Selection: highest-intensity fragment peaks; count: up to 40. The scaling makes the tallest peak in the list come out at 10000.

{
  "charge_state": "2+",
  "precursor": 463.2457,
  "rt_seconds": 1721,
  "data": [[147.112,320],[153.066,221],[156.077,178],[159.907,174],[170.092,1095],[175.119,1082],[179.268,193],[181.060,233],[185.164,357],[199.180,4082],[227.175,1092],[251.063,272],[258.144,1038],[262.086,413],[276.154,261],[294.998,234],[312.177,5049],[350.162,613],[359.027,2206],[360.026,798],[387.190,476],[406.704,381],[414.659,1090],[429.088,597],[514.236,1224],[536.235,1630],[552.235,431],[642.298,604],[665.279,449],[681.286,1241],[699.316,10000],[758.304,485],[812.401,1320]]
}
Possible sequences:
  LLGQSDHR (confidence 99%)
Mods: none
Molecular formula: C38H64N14O13
Calculated mass: 924.4777 Da
Precursor error: -1.0 ppm
Matched intensity: 64%
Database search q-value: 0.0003
Stretches of unproven order: S5-D6
Assignments: y1 +R 175.119, y2 +H 312.177, y4 +SD 514.236, y5 +Q 642.298, y6 +G 699.316, y6++ 350.162, y7 +L 812.401, y7++ 406.704, b2 +LL 227.175, a2 199.180

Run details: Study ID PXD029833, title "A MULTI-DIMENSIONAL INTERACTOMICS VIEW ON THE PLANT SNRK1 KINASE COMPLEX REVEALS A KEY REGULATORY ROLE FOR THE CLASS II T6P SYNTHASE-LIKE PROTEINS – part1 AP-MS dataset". Sampled organism(s): Arabidopsis thaliana. The enzyme used for digestion was trypsin.